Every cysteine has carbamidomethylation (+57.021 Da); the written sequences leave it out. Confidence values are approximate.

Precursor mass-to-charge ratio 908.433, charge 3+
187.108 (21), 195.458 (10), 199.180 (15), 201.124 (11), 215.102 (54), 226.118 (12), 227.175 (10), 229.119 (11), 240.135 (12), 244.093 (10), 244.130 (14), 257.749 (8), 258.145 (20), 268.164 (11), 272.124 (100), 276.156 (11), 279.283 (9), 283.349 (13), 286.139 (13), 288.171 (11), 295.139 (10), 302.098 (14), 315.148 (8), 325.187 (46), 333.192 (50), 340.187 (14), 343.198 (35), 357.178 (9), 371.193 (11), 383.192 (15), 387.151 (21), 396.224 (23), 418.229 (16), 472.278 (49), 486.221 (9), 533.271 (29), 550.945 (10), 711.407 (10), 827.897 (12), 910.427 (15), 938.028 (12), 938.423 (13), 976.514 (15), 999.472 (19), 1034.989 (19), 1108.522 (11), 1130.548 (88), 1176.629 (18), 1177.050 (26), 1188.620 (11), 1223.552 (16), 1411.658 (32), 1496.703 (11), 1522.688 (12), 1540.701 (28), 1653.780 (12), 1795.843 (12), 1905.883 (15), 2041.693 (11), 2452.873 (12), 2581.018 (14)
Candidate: VDGVN(deam)GLADDLIESGHPENASVAEWK - moderate, 75%
Peak labels:
187.108 21 a2+
195.458 10 ?
199.180 15 int. LI-CO
201.124 11 int. DL-CO
215.102 54 b2+
226.118 12 ?
227.175 10 int. LI
229.119 11 int. DL
240.135 12 int. ASV-H2O
244.093 10 int. EN
244.130 14 a3+
257.749 8 ?
258.145 20 int. ASV
268.164 11 ?
272.124 100 b3+
276.156 11 ?
279.283 9 ?
283.349 13 ?
286.139 13 int. N(deam)GL
288.171 11 ?
295.139 10 ?
302.098 14 int. ADD
315.148 8 ?
325.187 46 ?
333.192 50 y2+
340.187 14 ?
343.198 35 a4+
357.178 9 int. N(deam)GLA
371.193 11 b4+
383.192 15 ?
387.151 21 int. DGVN(deam)
396.224 23 ?
418.229 16 ?
472.278 49 ?
486.221 9 b5+
533.271 29 y4+
550.945 10 ?
711.407 10 ?
827.897 12 ?
910.427 15 b18++
938.028 12 ?
938.423 13 ?
976.514 15 ?
999.472 19 ?
1034.989 19 ?
1108.522 11 ?
1130.548 88 y10+
1176.629 18 ?
1177.050 26 y22++
1188.620 11 ?
1223.552 16 ?
1411.658 32 y13+
1496.703 11 ?
1522.688 12 y14-H2O+
1540.701 28 y14+
1653.780 12 y15+
1795.843 12 ?
1905.883 15 ?
2041.693 11 ?
2452.873 12 ?
2581.018 14 ?

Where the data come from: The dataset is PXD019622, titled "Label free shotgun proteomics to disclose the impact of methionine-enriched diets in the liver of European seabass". Sample: Dicentrarchus labrax. Conditions of this sample: material: liver; time: 85 days of feeding. The proteins underwent trypsin digestion. Run on Q Exactive.